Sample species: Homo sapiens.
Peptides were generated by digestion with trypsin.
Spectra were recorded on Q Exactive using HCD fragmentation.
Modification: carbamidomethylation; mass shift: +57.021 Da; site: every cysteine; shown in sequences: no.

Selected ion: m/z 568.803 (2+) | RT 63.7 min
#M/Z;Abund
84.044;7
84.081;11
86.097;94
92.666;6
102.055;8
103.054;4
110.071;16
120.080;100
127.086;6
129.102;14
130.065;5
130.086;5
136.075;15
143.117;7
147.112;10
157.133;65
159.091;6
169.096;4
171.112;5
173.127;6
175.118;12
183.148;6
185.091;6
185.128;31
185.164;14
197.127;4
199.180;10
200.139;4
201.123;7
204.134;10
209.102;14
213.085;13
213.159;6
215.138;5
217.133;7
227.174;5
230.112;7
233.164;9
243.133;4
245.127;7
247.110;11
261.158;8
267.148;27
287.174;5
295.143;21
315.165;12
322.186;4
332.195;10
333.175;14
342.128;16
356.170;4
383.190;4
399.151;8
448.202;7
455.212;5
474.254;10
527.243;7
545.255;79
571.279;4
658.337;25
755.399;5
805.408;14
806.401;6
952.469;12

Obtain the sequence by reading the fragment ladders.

The neutral mass of the precursor (m/z 568.803, 2+) is 1135.591 Da.

For the y series, read from the C-terminus and start from water plus a proton (19.018):
y1 147.112: +128.094 = K
y2 204.134: +57.022 = G
y3 333.175: +129.041 = E
y4 448.202: +115.027 = D
y5 545.255: +97.053 = P
y6 658.337: +113.082 = L/I
y7 805.408: +147.071 = F
y8 952.469: +147.061 = F
Remaining mass between the last y ion and MH+: 184.13 = a gap that fits A + L/I (order open)

b-ion ladder, read starting at the N-terminus, from a single proton (1.007):
b2 185.128: +184.121 = a gap that fits A + L/I (order open)
b3 332.195: +147.067 = F

Together the steps give (184.121 Da)FFLPDEGK, with each open stretch written as its mass. I and L are not distinguished.

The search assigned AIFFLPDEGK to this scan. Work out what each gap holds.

Gap 184.121 -> AI (184.121)
Whole peptide: calculated 1135.591 Da, measured 1135.591.

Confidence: confident, 99%
Assigned peaks: {"F immonium": 120.080, "L/I immonium": 86.097, "y5": 545.255, "a2": 157.133, "b2": 185.128, "internal-FF-CO": 267.148, "y6": 658.337, "internal-FF": 295.143, "internal-PDE": 342.128, "y3": 333.175, "y1-H2O": 129.102, "y7": 805.408, "internal-PD": 213.085, "y8": 952.469, "y3-H2O": 315.165, "K-NH3 immonium": 84.081, "y2": 204.134, "y1": 147.112, "b3": 332.195, "internal-IF-CO": 233.164, "E immonium": 102.055, "internal-IF": 261.158, "internal-PDEG": 399.151, "y5-H2O": 527.243, "y4": 448.202, "E-H2O immonium": 84.044, "internal-PD-CO": 185.091, "internal-LPDE": 455.212, "y1-NH3": 130.086}